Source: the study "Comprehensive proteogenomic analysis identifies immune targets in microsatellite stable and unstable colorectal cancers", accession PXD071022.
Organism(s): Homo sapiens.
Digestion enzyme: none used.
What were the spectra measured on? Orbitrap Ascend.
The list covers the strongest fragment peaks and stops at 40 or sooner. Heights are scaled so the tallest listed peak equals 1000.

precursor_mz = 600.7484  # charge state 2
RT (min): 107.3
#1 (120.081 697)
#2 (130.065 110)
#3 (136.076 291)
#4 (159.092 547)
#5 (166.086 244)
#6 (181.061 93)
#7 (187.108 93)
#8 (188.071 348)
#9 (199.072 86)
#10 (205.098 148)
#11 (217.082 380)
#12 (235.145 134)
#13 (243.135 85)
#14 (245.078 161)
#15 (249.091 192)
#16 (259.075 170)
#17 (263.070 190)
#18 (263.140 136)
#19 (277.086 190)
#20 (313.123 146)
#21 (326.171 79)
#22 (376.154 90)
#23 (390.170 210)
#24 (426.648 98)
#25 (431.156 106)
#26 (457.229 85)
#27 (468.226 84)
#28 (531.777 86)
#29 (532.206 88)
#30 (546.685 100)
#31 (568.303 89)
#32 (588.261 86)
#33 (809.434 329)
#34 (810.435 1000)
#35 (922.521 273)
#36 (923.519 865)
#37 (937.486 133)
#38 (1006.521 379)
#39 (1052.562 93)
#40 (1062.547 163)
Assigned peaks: 166.086 = y1 +F | 313.123 = y2 +M[Oxidation] | 245.078 = b2 +DE | 431.156 = b3 +W | 532.206 = b4 +T | 217.082 = a2 | 376.154 = int LDM[Oxidation] | 120.081 = imm. F | 159.092 = imm. W
Possible peptides: {"DEWTQLDM[Oxidation]F": "99%"}
Mods: oxidation on M8; Elemental formula: C53H73N11O19S; Calculated mass: 1199.4805 Da; Precursor error: +1.5 ppm; Backbone bonds with an ion: 5 of 8; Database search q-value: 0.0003; Taxon: Homo sapiens; Observed mass: 1199.482 Da